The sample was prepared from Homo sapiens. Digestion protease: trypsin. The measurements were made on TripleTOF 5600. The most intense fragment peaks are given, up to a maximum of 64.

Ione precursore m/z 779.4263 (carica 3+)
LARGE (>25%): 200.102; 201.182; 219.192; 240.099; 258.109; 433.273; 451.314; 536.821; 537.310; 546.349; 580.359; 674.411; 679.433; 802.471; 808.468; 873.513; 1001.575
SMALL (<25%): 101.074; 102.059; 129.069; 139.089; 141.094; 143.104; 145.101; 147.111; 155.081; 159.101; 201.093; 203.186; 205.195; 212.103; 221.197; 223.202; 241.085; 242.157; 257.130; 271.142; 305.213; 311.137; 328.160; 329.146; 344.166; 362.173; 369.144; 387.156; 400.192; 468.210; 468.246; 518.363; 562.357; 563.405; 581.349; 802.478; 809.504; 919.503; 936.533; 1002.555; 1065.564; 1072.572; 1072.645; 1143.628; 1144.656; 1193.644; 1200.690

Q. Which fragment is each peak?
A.
ion	m/z
QA internal	200.102
EQ-H2O internal	240.099
EQ internal	258.109
whole tag	305.213
AEQ-H2O internal	311.137
QQA internal	328.160
AEQ internal	329.146
b1	433.273
y1	451.314
a2	518.363
b2	546.349
y2-H2O	562.357
y2	580.359
b3	674.411
y3	679.433
b4	802.471
y4	808.468
b5	873.513
y5-NH3	919.503
y5	936.533
b6	1001.575
y6	1065.564
b8	1143.628
y8	1193.644

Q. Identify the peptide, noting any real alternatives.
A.
1) (+304.21)-QLQQAQAAGAEQEVEK(+304.21): 99%

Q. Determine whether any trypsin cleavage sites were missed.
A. Missed sites: 0.

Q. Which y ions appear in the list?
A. y1, y2, y3, y4, y5, y6 and y8.